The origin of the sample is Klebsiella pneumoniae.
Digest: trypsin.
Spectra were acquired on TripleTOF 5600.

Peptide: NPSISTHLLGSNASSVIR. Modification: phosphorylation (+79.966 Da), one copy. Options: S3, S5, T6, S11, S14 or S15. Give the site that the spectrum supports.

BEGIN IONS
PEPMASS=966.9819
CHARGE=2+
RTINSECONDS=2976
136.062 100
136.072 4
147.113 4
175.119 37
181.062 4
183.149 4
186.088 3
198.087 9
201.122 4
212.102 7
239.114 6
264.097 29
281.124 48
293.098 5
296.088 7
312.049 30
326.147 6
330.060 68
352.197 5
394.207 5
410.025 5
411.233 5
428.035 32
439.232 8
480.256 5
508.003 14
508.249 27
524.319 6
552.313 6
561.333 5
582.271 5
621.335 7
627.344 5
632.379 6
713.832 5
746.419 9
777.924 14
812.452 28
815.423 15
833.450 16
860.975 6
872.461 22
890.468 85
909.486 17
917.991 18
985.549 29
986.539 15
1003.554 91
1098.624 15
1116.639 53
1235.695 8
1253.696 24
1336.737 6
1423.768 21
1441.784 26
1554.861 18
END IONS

ion(s): y15++ at 777.924, y14 at 1441.784 and y15 at 1554.861 | fits: S3 | does not fit: S5. The observation of y15++ at 777.924, y14 at 1441.784 and y15 at 1554.861 is consistent with S3 and inconsistent with T6. Take y9 at 890.468, y10 at 1003.554 and y11 at 1116.639: this evidence fits S3 and not S11. S3 is the modified position, so the peptide reads NPS[Phospho]ISTHLLGSNASSVIR.

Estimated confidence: 99%
Annotation: 175.119 y1, 561.333 y5, 632.379 y6, 746.419 y7, 833.450 y8, 890.468 y9, 1003.554 y10, 1116.639 y11, 1253.696 y12, 627.344 y12++, 1441.784 y14, 1554.861 y15, 777.924 y15++, 212.102 b2, 815.423 y8-H2O, 872.461 y9-H2O, 985.549 y10-H2O, 986.539 y10-NH3, 1098.624 y11-H2O, 1235.695 y12-H2O, 1336.737 y13-H2O, 1423.768 y14-H2O, 812.452 y16-H3PO4++, 860.975 y17-H3PO4++, 281.124 b3-H3PO4, 394.207 b4-H3PO4, 917.991 precursor-H3PO4++, 186.088 int. NA, 201.122 int. IS, 239.114 int. TH, 326.147 int. STH, 352.197 int. THL, 439.232 int. ISTH